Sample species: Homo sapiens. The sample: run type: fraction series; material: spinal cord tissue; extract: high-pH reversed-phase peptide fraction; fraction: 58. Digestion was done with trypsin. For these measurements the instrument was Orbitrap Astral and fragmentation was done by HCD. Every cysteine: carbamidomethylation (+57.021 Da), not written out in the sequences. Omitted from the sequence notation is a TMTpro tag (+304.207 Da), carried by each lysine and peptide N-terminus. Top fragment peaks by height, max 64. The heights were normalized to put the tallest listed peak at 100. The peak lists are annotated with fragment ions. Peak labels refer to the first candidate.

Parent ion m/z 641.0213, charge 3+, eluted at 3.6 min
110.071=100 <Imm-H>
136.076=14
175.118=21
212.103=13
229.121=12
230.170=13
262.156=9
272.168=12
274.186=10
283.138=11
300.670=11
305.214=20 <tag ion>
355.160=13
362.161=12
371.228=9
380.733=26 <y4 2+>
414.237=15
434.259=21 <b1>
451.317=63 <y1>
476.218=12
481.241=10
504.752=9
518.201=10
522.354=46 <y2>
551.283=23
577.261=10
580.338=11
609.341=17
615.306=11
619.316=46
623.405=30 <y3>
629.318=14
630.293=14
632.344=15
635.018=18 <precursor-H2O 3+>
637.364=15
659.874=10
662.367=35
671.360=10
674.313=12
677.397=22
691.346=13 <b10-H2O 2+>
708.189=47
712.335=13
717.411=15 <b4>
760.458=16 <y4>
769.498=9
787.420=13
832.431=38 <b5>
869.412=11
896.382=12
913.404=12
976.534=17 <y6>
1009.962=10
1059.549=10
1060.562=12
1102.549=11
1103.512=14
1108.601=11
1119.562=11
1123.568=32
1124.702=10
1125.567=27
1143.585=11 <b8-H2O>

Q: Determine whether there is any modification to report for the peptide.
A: Yes, as follows: deamidation on Q1.

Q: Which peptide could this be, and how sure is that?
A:
- Q[Deamidated]SPVDIDTHTAK	very strong

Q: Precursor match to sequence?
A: Theory gives m/z 641.0223; the error is then -1.5 ppm.